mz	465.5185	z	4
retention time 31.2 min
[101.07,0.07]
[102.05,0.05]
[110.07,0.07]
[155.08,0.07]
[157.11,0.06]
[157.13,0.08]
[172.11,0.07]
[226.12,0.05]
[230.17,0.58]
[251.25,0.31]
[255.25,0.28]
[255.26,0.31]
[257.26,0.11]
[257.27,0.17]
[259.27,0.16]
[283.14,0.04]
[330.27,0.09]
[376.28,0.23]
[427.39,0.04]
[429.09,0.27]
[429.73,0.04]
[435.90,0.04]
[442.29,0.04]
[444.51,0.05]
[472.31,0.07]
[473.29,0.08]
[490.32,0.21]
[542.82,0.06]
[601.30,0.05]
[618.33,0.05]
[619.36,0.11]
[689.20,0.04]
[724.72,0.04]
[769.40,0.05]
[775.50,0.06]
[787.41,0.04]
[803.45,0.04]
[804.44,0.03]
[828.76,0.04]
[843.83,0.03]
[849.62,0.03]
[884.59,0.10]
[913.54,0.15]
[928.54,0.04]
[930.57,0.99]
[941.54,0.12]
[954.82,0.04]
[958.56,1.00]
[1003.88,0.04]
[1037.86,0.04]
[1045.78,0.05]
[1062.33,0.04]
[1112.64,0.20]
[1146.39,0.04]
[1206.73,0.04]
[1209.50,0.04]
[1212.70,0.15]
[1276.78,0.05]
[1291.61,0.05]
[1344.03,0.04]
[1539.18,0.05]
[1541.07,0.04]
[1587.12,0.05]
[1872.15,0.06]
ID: RQTTGGK[TMT6plex]PGQENK[TMT6plex]
Reliability: near certain
Chemical formula: C72[13C]8H137N23[15N]2O25; Error: +1.2 ppm; Share of listed intensity explained: 50%; Cleavages seen: 7 of 12; Observed mass: 1858.045 Da; Order not fixed by the main ion series: R1-G6
Ion assignments:
m/z 958.56: b7
m/z 930.57: a7
m/z 230.17: tag ion
m/z 376.28: y1
m/z 490.32: y2
m/z 1112.64: b9
m/z 941.54: b7-17
m/z 619.36: y3
m/z 473.29: y2-17
m/z 101.07: imm. Q
m/z 472.31: y2-18
m/z 601.30: b6
m/z 102.05: imm. E
m/z 787.41: y5-17
m/z 283.14: internal PGQ
m/z 804.44: y5

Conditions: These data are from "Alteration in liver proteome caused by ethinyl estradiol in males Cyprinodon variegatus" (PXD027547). The origin of the sample is Cyprinodon variegatus. The digesting enzyme was trypsin. For these measurements the instrument was LTQ Orbitrap Elite.